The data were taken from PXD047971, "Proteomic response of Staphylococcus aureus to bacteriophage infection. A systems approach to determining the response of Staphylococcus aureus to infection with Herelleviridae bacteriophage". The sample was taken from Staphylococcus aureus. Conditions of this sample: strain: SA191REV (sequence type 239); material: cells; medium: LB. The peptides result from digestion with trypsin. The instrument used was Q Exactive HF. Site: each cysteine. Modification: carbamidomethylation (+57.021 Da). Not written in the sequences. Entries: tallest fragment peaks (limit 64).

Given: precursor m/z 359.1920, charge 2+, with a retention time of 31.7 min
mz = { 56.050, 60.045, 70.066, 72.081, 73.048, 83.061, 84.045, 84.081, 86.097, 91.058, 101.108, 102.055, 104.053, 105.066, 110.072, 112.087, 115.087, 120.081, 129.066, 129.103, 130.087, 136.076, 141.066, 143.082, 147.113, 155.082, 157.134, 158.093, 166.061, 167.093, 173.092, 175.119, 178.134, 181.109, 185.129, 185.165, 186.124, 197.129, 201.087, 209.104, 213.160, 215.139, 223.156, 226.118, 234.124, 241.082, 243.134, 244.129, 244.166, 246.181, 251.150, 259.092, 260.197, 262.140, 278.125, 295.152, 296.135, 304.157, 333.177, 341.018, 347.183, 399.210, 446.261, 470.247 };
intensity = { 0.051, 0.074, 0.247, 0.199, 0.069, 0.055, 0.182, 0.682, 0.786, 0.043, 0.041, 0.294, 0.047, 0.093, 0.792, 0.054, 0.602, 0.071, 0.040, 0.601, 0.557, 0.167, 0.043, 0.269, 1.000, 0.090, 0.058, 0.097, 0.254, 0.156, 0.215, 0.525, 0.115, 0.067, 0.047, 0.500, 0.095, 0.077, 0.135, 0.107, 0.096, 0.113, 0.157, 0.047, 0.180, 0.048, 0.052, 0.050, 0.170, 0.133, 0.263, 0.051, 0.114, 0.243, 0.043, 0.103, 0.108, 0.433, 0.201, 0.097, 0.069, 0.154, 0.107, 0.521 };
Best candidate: AAELADK (very strong, 99%)
Calculated mass: 716.3705 Da | Share of listed intensity explained: 43% | Bond coverage: 5 of 6 | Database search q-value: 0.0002 | Source protein: Uncharacterized peptidase SAV1708 (SAV1708, Q99TF5) | Residues: 142-148 | Taxon: Staphylococcus aureus | Stretches of unproven order: none
Annotated peaks:
- 147.113: y1
- 262.140: y2
- 333.177: y3
- 446.261: y4
- 143.082: b2
- 129.103: y1-H2O
- 130.087: y1-NH3
- 115.087: a2
- 244.129: a3
- 84.045: imm E-H2O
- 84.081: imm K-NH3
- 86.097: imm L/I
- 101.108: imm K
- 102.055: imm E